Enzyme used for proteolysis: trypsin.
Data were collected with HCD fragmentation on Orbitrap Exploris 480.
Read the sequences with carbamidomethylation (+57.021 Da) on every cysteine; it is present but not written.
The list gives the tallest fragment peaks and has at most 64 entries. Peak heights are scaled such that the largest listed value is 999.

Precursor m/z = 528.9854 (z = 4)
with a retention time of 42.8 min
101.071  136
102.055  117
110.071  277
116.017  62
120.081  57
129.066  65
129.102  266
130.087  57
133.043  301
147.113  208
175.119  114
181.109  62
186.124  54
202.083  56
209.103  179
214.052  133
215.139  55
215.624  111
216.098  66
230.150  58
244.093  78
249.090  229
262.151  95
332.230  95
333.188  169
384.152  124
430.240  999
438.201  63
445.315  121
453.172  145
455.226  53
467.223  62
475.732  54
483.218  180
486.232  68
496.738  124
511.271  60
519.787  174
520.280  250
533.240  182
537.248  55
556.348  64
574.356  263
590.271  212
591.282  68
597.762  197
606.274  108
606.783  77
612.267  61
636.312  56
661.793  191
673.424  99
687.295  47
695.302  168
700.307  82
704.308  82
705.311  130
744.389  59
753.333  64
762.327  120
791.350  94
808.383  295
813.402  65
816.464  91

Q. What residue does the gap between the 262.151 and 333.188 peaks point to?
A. Subtraction gives 71.037, which matches the residue mass of alanine (A) (71.037).

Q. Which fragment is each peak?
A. 175.119 y1, 262.151 y2, 333.188 y3, 430.240 y4, 215.624 y4^2, 590.271 y5, 704.308 y6, 791.350 y7, 209.103 b2, 453.172 b4, 475.732 b8^2, 533.240 b9^2, 597.762 b10^2, 661.793 b11^2, 705.311 b12^2, 762.327 b13^2, 181.109 a2, 202.083 int. SN, 216.098 int. QS, 101.071 immonium Q, 102.055 immonium E, 110.071 immonium H, 133.043 immonium C(cam)

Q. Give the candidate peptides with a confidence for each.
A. HAEDMRPLDEQSNCPASR, very high, 99%

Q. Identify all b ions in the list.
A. b2, b4, b8, b9, b10, b11, b12 and b13.